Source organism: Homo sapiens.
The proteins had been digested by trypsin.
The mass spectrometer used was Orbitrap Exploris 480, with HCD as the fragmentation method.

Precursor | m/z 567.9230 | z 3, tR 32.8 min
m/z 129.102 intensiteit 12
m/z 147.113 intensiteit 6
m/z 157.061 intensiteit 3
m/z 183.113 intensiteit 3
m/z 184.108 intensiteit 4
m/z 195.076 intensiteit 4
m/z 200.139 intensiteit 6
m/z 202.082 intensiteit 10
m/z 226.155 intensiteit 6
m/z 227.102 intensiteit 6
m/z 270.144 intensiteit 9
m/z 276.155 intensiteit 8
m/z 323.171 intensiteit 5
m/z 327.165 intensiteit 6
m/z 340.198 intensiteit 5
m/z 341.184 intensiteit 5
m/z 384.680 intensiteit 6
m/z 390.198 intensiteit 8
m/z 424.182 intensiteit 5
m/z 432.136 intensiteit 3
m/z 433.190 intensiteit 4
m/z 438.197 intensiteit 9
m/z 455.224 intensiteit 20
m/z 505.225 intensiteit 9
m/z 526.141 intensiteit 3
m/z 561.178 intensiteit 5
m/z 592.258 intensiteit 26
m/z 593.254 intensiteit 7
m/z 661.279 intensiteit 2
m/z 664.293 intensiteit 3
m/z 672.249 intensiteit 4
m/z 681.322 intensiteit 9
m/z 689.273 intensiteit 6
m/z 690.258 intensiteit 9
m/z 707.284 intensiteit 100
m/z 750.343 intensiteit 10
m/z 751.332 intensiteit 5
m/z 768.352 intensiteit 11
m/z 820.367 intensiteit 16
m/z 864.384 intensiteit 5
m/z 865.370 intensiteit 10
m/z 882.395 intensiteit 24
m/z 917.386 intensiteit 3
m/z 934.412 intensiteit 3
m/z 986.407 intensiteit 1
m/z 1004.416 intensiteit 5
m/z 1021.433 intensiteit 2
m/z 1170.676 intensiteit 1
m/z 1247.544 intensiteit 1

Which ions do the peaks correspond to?
y_1 +K = 147.113, y_2 +E = 276.155, y_3 +N = 390.198, y_4 +D = 505.225, y_5 +S = 592.258, y_6 +N(deam) = 707.284, y_7 +I = 820.367, y_8 +N = 934.412, y_11 +PES = 1247.544, b_3 +NPK = 340.198, b_4 +D = 455.224, b_6 +PE = 681.322, b_7 +S = 768.352, b_7++ = 384.680, b_8 +N = 882.395, y_1-H2O = 129.102, y_6-H2O = 689.273, y_6-NH3 = 690.258, y_8-NH3 = 917.386, y_9-NH3 = 1004.416, b_2-NH3 = 195.076, b_3-NH3 = 323.171, b_4-NH3 = 438.197, b_6-NH3 = 664.293, b_7-H2O = 750.343, b_7-NH3 = 751.332, b_8-H2O = 864.384, b_8-NH3 = 865.370, b_8-NH3++ = 433.190, a_2 = 184.108, SN internal = 202.082, PK internal = 226.155, PE internal = 227.102, PKD internal = 341.184, N(deam)SDN internal = 432.136

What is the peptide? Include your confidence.
NPKDPESNIN(deam)SDNEK - 99%

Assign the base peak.
The signal at m/z 707.284 corresponds to y_6, namely the last 6 residues (NSDNEK), charge 1+.